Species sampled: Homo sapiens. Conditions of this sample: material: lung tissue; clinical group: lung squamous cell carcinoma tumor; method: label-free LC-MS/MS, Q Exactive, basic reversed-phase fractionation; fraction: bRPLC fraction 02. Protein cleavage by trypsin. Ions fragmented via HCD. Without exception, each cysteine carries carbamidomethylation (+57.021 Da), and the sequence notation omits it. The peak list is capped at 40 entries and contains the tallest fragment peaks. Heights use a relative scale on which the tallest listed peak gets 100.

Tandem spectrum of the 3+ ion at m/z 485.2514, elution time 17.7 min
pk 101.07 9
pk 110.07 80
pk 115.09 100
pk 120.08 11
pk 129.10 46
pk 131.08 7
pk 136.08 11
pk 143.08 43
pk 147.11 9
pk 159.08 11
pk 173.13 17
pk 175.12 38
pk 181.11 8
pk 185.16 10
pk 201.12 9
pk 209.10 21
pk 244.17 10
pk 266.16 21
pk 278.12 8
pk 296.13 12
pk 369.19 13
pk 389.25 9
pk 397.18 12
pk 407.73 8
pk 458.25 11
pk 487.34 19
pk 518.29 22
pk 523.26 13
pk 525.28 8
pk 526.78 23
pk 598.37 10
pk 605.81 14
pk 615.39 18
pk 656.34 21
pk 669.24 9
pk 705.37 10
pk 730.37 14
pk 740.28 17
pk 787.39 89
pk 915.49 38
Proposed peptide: (+43.01)-VTSAHKGPDETLR (confidence 99%)
Mass error: +0.2 ppm
Explained intensity: 70%
Backbone bonds with an ion: 9 of 12
Protein match: Bifunctional phosphoribosylaminoimidazole carboxylase/phosphoribosylaminoimidazole succinocarboxamide synthetase (PAICS, P22234)
Position in protein: 299-311
Order taken from the database: S3-A4, P8-D9, T11-L12
Peaks accounted for:
- H immonium, 110.07
- a1, 115.09
- int(SA-CO), 131.08
- b1, 143.08
- int(SA), 159.08
- y1, 175.12
- int(AH-CO), 181.11
- int(AH), 209.10
- int(HK), 266.16
- int(SAH-H2O), 278.12
- int(SAH), 296.13
- y3, 389.25
- int(TSAH), 397.18
- y8^2, 458.25
- y4, 518.29
- y9^2, 526.78
- y11^2, 605.81
- y12^2, 656.34
- y6, 730.37
- y7, 787.39
- y8, 915.49